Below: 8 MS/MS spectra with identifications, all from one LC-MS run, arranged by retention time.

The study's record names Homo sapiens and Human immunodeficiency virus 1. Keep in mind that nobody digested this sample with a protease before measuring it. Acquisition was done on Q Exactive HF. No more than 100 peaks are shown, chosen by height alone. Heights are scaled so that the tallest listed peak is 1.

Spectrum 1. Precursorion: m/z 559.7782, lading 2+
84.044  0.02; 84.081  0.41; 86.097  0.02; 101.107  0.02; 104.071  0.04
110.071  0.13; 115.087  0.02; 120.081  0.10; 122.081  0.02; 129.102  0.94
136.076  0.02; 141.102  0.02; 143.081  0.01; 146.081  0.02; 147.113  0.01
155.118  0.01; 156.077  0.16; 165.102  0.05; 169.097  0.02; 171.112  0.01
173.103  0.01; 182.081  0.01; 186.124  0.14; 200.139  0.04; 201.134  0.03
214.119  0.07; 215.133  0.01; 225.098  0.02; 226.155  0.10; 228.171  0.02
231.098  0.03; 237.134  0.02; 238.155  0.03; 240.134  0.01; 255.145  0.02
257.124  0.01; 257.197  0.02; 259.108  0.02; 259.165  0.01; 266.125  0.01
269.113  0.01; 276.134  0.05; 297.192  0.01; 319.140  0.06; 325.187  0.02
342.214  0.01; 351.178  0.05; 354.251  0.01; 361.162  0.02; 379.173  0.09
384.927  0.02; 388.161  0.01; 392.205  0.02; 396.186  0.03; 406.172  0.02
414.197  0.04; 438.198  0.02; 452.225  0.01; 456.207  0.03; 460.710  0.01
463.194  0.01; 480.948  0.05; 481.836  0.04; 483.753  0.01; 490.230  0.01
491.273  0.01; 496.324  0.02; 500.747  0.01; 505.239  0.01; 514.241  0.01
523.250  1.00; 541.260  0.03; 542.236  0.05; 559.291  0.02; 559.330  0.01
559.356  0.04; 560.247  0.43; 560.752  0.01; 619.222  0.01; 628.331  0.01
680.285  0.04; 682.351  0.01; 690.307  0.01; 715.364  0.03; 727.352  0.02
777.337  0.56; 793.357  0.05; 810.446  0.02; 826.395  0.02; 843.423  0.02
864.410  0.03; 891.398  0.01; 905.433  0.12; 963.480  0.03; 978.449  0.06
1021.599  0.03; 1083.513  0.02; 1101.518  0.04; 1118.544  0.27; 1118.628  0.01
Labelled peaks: 84.044 is immonium Q-NH3, 110.071 is immonium H, 120.081 is immonium F, 156.077 is y1, 237.134 is y2-H2O, 255.145 is y2, 259.108 is b2-NH3, 276.134 is b2, 392.205 is y3, 491.273 is y4, 628.331 is y5, 715.364 is y6, 727.352 is b6, 826.395 is y7-NH3, 843.423 is y7, 864.410 is b7, 963.480 is b8, 1118.544 is precursor
Call: FQQSHVHVH
Assignment confidence: probable, 90%
Other possibilities: none close
Formula: C50H71N17O13; Calculated monoisotopic mass: 1117.5417 Da; Matched intensity: 15%; Bond coverage: 7 of 8; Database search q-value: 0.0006; From protein: Endoplasmic reticulum-Golgi intermediate compartment protein 3 (ERGIC3, Q9Y282); Taxon: Homo sapiens

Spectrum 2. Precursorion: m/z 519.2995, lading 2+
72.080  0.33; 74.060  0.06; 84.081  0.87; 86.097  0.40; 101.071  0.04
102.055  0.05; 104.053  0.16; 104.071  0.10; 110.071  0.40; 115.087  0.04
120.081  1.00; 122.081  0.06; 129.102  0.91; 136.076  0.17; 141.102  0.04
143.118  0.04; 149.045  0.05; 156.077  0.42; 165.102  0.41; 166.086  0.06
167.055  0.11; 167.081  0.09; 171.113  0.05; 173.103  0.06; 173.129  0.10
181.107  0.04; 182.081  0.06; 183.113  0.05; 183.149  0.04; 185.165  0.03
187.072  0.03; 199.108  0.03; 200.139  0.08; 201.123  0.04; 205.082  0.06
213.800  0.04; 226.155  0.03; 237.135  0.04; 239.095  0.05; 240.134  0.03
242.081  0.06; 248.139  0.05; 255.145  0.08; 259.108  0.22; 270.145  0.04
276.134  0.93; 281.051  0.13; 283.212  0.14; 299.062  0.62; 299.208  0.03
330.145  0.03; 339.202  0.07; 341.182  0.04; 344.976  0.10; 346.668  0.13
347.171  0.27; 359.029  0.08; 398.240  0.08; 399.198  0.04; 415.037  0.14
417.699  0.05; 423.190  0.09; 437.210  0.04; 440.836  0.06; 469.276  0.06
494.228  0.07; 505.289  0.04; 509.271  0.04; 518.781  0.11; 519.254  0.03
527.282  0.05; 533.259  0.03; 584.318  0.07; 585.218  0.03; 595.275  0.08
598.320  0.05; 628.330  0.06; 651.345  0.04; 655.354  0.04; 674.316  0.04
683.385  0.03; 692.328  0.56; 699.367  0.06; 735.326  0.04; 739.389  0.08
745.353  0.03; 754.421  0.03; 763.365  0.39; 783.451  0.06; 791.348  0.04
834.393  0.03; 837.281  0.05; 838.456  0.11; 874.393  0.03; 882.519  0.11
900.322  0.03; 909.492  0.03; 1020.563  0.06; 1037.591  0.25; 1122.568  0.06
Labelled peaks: 72.080 is immonium V, 84.081 is immonium K-NH3, 86.097 is immonium L/I, 110.071 is immonium H, 120.081 is immonium F, 156.077 is y1, 183.113 is b2-NH3, 200.139 is b2, 237.135 is y2-H2O, 255.145 is y2, 299.208 is b3, 505.289 is y4, 739.389 is y6, 783.451 is b7, 838.456 is y7, 882.519 is b8, 909.492 is y8, 1037.591 is precursor
Call: KAVSFHLVH
Assignment confidence: confident, 99%
Other possibilities: none close
Formula: C49H76N14O11; Calculated monoisotopic mass: 1036.5818 Da; Matched intensity: 33%; Bond coverage: 6 of 8; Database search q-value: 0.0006; From protein: Protein LTV1 homolog (LTV1, Q96GA3); Taxon: Homo sapiens

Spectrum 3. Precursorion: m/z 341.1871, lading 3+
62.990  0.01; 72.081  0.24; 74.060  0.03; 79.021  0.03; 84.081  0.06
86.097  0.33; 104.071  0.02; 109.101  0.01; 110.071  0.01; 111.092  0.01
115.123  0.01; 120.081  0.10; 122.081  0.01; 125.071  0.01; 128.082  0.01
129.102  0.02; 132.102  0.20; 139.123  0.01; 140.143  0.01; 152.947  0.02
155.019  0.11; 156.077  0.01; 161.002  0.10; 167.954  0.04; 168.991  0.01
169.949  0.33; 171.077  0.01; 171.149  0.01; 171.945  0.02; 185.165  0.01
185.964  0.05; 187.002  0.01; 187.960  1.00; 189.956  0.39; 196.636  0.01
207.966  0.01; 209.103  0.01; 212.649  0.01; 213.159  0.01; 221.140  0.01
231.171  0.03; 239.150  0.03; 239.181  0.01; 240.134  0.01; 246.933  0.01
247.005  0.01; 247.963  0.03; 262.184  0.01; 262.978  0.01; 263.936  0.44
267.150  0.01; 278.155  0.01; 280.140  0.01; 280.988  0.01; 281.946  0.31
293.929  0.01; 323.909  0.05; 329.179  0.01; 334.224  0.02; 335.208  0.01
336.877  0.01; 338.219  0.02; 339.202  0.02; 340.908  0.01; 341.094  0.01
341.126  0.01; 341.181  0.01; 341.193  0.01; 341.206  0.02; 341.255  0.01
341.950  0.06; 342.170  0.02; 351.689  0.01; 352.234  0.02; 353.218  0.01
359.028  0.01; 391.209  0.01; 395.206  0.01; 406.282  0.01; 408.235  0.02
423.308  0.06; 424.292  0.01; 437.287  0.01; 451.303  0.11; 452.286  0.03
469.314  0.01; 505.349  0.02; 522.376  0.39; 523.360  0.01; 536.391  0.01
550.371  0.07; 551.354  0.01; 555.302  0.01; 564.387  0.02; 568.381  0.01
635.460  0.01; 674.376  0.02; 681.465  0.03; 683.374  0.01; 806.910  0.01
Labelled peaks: 74.060 is immonium T, 84.081 is immonium K-NH3, 86.097 is immonium L/I, 110.071 is immonium H, 120.081 is immonium F, 132.102 is y1, 278.155 is b5^2, 351.689 is b6^2, 391.209 is b4-NH3, 395.206 is b7^2, 408.235 is b4, 555.302 is b5
Call: KAAHFFSTL
Assignment confidence: probable, 90%
Other possibilities: none close
Formula: C49H72N12O12; Calculated monoisotopic mass: 1020.5393 Da; Matched intensity: 15%; Bond coverage: 5 of 8; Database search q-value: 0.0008; From protein: Acylglycerol kinase, mitochondrial (AGK, Q53H12); Taxon: Homo sapiens

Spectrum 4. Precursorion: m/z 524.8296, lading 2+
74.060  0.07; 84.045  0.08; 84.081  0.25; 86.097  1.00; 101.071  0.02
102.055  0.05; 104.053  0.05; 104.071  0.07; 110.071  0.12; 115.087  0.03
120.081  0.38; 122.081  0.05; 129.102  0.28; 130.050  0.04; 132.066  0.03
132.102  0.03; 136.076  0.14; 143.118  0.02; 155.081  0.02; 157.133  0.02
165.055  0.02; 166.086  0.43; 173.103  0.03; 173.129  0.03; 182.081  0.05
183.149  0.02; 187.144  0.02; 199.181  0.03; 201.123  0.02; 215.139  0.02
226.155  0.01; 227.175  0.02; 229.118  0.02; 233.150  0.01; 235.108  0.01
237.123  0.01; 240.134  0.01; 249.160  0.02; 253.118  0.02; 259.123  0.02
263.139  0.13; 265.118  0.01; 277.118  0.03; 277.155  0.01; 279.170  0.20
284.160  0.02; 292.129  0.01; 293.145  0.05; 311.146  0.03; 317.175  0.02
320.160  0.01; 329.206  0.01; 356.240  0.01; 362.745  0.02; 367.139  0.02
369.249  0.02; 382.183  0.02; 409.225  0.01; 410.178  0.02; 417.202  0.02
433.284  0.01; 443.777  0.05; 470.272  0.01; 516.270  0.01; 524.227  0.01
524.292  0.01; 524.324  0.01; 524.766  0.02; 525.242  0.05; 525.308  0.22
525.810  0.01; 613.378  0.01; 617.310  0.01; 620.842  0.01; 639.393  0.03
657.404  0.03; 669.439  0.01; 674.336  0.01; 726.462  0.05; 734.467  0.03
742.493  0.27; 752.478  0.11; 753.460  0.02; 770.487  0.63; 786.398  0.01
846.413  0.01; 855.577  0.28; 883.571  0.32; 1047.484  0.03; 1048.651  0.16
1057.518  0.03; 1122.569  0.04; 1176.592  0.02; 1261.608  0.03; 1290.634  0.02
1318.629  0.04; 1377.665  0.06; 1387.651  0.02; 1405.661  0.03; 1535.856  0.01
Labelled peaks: 74.060 is immonium T, 84.081 is immonium K-NH3, 86.097 is immonium L/I, 120.081 is immonium F, 166.086 is y1, 173.129 is internal-LS-CO, 187.144 is internal-TI-CO, 199.181 is internal-IL-CO, 201.123 is internal-LS, 215.139 is internal-TI, 227.175 is internal-IL, 279.170 is y2, 329.206 is b6^2, 356.240 is b3, 433.284 is b8-H2O^2, 639.393 is b6-H2O, 657.404 is b6, 742.493 is a7, 752.478 is b7-H2O, 753.460 is b7-NH3, 770.487 is b7, 855.577 is a8, 883.571 is b8, 1048.651 is precursor
Call: KARLSTILF
Assignment confidence: probable, 90%
Other possibilities: none close
Formula: C49H85N13O12; Calculated monoisotopic mass: 1047.6441 Da; Matched intensity: 62%; Bond coverage: 4 of 8; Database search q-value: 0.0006; From protein: RNA exonuclease 5 (REXO5, Q96IC2); Taxon: Homo sapiens

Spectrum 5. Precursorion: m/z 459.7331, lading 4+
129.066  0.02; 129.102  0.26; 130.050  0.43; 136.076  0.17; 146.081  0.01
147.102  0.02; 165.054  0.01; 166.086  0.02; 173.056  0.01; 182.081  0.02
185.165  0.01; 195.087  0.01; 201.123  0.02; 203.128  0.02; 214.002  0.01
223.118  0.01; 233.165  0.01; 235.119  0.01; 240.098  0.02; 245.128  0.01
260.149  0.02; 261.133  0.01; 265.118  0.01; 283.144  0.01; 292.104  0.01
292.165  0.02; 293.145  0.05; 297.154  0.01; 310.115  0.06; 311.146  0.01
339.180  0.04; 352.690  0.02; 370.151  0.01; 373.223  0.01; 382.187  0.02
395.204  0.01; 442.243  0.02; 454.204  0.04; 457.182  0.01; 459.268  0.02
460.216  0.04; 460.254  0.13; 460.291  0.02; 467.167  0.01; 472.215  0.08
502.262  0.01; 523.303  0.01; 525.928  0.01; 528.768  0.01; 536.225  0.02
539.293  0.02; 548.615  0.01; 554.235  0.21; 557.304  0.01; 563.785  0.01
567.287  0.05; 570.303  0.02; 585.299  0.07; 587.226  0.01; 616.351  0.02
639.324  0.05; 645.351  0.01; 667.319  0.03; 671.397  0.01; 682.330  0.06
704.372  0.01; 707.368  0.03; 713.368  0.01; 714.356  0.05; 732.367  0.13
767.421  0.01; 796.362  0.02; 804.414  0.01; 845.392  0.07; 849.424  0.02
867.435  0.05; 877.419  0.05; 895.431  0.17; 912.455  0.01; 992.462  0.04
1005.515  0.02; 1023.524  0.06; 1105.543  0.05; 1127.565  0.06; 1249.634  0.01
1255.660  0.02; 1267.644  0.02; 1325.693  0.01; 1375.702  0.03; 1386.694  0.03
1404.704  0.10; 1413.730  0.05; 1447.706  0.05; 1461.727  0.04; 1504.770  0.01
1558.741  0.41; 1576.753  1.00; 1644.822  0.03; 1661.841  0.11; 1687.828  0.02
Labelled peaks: 129.066 is y1-H2O, 130.050 is y1-NH3, 136.076 is immonium Y, 173.056 is internal-GD, 195.087 is internal-HG, 245.128 is internal-PF, 292.165 is internal-YK, 310.115 is internal-HGD, 339.180 is b3-H2O, 373.223 is internal-KPF, 382.187 is internal-PFH, 454.204 is b4-H2O, 457.182 is internal-FHGD, 472.215 is b4, 554.235 is internal-PFHGD, 557.304 is a5, 567.287 is b5-H2O, 585.299 is b5, 667.319 is internal-PFHGDI, 704.372 is a6, 714.356 is b6-H2O, 732.367 is b6, 796.362 is y7-NH3, 867.435 is a7, 877.419 is b7-H2O, 895.431 is b7, 1005.515 is b8-H2O, 1023.524 is b8, 1249.634 is b10-H2O, 1267.644 is b10, 1386.694 is b11-H2O, 1404.704 is b11, 1461.727 is b12, 1558.741 is b13-H2O, 1576.753 is b13
Call: EARDIFYKPFHGDIQ
Assignment confidence: confident, 99%
Other possibilities: none close
Formula: C85H122N22O24; Calculated monoisotopic mass: 1834.9002 Da; Matched intensity: 66%; Bond coverage: 9 of 14; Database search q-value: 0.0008; From protein: Plexin-B2 (PLXNB2, O15031); Taxon: Homo sapiens

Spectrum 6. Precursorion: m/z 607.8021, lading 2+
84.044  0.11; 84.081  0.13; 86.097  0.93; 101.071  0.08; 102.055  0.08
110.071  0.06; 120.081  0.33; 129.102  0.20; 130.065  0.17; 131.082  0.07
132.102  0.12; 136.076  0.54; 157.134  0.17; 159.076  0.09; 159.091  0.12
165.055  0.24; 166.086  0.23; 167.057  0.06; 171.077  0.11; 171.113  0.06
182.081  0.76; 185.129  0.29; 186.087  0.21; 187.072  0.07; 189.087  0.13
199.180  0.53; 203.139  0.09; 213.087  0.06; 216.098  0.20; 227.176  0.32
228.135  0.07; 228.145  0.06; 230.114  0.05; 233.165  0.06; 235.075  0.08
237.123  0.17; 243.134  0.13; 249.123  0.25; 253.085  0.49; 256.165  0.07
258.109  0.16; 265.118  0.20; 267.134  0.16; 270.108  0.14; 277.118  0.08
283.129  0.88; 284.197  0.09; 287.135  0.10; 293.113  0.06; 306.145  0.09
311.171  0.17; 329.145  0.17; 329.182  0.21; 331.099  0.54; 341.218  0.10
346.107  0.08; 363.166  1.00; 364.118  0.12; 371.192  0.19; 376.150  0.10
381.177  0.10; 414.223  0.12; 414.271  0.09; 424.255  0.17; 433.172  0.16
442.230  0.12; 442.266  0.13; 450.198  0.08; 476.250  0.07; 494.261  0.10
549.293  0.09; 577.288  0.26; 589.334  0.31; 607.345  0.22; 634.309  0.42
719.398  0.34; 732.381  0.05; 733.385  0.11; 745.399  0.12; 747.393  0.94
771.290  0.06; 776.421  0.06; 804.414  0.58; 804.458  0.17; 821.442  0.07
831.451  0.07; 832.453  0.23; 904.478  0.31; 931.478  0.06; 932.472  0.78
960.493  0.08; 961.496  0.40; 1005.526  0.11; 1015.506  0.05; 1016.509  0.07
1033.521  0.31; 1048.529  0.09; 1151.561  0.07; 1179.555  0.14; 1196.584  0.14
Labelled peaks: 84.044 is immonium Q-NH3, 86.097 is immonium L/I, 101.071 is immonium Q, 136.076 is immonium Y, 159.091 is immonium W, 182.081 is y1, 228.135 is internal-GLG, 228.145 is b2, 265.118 is y2-H2O, 283.129 is y2, 287.135 is internal-GQT, 414.223 is b3, 450.198 is y4-H2O, 549.293 is a4, 577.288 is b4, 634.309 is b5, 719.398 is a6, 747.393 is b6, 776.421 is a7, 804.414 is b7, 904.478 is a8, 932.472 is b8, 1005.526 is a9, 1015.506 is b9-H2O, 1016.509 is b9-H2O M+1, 1033.521 is b9
Call: RAWYGLGQTY
Assignment confidence: confident, 99%
Other possibilities: none close
Formula: C57H79N15O15; Calculated monoisotopic mass: 1213.5880 Da; Matched intensity: 41%; Bond coverage: 8 of 9; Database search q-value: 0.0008; From protein: Cell division cycle protein 23 homolog (CDC23, Q9UJX2); Taxon: Homo sapiens

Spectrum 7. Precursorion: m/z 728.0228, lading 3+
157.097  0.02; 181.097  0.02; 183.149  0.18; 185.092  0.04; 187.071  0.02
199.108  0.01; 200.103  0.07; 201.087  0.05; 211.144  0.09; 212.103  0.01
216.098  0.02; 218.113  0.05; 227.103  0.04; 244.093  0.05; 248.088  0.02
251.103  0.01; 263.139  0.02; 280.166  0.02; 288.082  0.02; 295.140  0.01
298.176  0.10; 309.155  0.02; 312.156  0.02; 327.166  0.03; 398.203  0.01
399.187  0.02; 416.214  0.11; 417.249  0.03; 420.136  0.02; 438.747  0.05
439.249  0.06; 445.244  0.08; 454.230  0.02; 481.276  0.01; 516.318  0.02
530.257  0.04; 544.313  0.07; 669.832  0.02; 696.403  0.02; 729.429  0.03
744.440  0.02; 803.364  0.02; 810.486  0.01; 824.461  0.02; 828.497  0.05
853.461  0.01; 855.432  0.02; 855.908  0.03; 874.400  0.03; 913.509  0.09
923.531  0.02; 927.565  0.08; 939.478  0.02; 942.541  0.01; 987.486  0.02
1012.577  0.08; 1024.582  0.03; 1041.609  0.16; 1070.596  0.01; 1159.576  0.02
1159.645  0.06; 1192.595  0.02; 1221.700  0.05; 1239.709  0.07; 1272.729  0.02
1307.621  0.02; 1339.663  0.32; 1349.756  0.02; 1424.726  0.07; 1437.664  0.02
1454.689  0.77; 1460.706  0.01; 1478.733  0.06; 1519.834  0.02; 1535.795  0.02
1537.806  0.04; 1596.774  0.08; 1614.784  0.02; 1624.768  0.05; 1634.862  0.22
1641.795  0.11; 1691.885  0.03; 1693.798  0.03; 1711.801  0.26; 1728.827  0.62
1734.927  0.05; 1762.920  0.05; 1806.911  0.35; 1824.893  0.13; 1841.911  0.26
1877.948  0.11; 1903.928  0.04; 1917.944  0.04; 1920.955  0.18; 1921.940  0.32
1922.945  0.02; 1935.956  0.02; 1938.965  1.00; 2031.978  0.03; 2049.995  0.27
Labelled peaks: 183.149 is internal-PL-CO, 187.071 is internal-GE, 199.108 is internal-EP-CO, 211.144 is internal-PL, 216.098 is a3, 227.103 is internal-EP, 244.093 is b3, 248.088 is y2, 251.103 is internal-SY, 288.082 is y3-NH3, 420.136 is y4, 454.230 is b5, 803.364 is y7, 855.908 is y15-H2O^2, 874.400 is y8, 939.478 is b17^2, 987.486 is y9, 1478.733 is y13, 1535.795 is b14, 1624.768 is y14-NH3, 1641.795 is y14, 1711.801 is y15-NH3, 1728.827 is y15, 1734.927 is a16, 1762.920 is b16, 1824.893 is y16-NH3, 1841.911 is y16, 1877.948 is b17, 1917.944 is b18-NH3, 1920.955 is y17-H2O, 1921.940 is y17-NH3, 1922.945 is y17-NH3 M+1, 1938.965 is y17, 2031.978 is b19-H2O, 2049.995 is b19
Call: GGEPLSYTRFSLARQVDGDN
Assignment confidence: confident, 99%
Other possibilities: none close
Formula: C93H144N28O33; Calculated monoisotopic mass: 2181.0451 Da; Matched intensity: 51%; Bond coverage: 13 of 19; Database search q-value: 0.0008; From protein: Transferrin receptor protein 1 (TFRC, P02786); Taxon: Homo sapiens
Probable co-eluting peptide: SPLFVGKVVNPTQA, 2+, precursor 728.91. Ions: 185.092 is b2, 218.113 is y2, 298.176 is b3, 416.214 is y4, 445.244 is b4, 530.257 is y5, 544.313 is b5, 729.429 is b7, 828.497 is b8, 913.509 is y9, 927.565 is b9, 1012.577 is y10, 1041.609 is b10, 1159.645 is y11, 1239.709 is b12, 1272.729 is y12

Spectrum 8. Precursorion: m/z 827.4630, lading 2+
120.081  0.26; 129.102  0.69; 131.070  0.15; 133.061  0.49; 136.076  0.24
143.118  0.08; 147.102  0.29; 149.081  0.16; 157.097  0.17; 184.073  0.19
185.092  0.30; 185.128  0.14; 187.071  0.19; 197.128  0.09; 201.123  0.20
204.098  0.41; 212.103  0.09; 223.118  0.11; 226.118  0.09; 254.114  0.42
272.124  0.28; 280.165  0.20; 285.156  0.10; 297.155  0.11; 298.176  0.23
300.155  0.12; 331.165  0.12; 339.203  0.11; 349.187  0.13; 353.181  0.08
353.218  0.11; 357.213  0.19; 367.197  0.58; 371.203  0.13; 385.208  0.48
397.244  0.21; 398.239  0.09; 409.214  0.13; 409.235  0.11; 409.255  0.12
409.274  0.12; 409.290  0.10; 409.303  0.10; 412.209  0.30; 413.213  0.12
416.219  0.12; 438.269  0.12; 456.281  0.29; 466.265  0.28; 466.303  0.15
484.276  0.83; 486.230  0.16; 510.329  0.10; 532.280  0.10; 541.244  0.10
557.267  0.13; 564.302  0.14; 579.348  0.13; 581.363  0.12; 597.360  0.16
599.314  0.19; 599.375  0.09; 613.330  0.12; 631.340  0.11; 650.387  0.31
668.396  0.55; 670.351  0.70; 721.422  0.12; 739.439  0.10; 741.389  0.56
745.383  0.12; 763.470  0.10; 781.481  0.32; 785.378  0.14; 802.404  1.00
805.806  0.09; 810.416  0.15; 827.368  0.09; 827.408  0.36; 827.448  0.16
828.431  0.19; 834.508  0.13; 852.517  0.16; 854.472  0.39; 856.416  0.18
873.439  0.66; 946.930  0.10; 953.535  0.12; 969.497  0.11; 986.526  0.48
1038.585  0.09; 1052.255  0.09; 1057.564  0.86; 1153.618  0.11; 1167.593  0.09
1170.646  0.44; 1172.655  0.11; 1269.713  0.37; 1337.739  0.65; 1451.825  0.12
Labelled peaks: 133.061 is y1, 157.097 is a2, 185.092 is b2, 185.128 is internal-IA, 187.071 is y2-NH3, 201.123 is internal-SI, 204.098 is y2, 254.114 is b3-H2O, 272.124 is b3, 280.165 is internal-PSI-H2O, 298.176 is internal-PSI, 300.155 is y3-NH3, 357.213 is a4, 367.197 is b4-H2O, 371.203 is internal-AGNK, 385.208 is b4, 397.244 is internal-PSIV, 456.281 is a5, 466.265 is b5-H2O, 484.276 is b5, 510.329 is internal-PSIVI, 579.348 is b6-H2O, 581.363 is internal-PSIVIA, 597.360 is b6, 613.330 is y6-H2O, 631.340 is y6, 650.387 is b7-H2O, 668.396 is b7, 745.383 is y7, 763.470 is b8-H2O, 781.481 is b8, 785.378 is y8-NH3, 802.404 is y8, 834.508 is b9-H2O, 852.517 is b9, 856.416 is y9-NH3, 873.439 is y9, 969.497 is y10-NH3, 986.526 is y10, 1057.564 is y11, 1153.618 is y12-NH3, 1170.646 is y12, 1269.713 is y13, 1337.739 is b14, 1451.825 is y15-H2O
Call: SPSIVIALAGNKADLAN
Assignment confidence: confident, 99%
Other possibilities: none close
Formula: C72H124N20O24; Calculated monoisotopic mass: 1652.9097 Da; Matched intensity: 60%; Bond coverage: 13 of 16; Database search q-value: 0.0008; From protein: Ras-related protein Rab-5B (RAB5B, P61020); Taxon: Homo sapiens